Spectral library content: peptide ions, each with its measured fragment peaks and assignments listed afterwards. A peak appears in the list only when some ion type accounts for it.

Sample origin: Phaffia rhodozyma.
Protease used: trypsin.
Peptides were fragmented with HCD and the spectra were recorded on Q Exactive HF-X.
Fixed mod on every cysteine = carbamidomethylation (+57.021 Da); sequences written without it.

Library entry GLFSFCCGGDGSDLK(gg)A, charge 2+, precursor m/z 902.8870
1) 120.081;100% immonium F
2) 133.043;7% immonium C(cam)
3) 143.118;27% a2
4) 171.113;23% b2
5) 318.181;17% b3
6) 332.192;94% y2
7) 387.202;23% b4-H2O
8) 405.213;14% b4
9) 445.276;14% y3
10) 471.257;14% internal-DLK(gg)
11) 534.272;6% b5-H2O
12) 933.426;8% y9
13) 1093.456;7% y10
14) 1253.493;7% y11
Confidence in the match: confident, 99%

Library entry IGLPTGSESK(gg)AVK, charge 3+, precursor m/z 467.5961
1) 129.102;36% y1-H2O
2) 130.086;20% y1-NH3
3) 143.118;19% a2
4) 147.113;34% y1
5) 171.113;54% b2
6) 181.097;5% internal-PT-H2O
7) 199.108;25% internal-PT
8) 238.118;10% internal-PTG-H2O
9) 246.181;9% y2
10) 256.129;7% internal-PTG
11) 284.197;8% b3
12) 317.218;11% y3
13) 500.280;5% internal-SK(gg)AV
14) 501.764;5% y9-H2O^2+
15) 510.770;5% y9^2+
16) 550.290;23% y10-H2O^2+
17) 559.296;100% y10^2+
18) 559.353;10% y4
19) 646.388;25% y5
20) 775.429;9% y6
21) 862.465;12% y7
22) 919.485;39% y8
23) 1002.517;5% y9-H2O
24) 1020.532;31% y9
25) 1117.583;8% y10
Confidence in the match: confident, 99%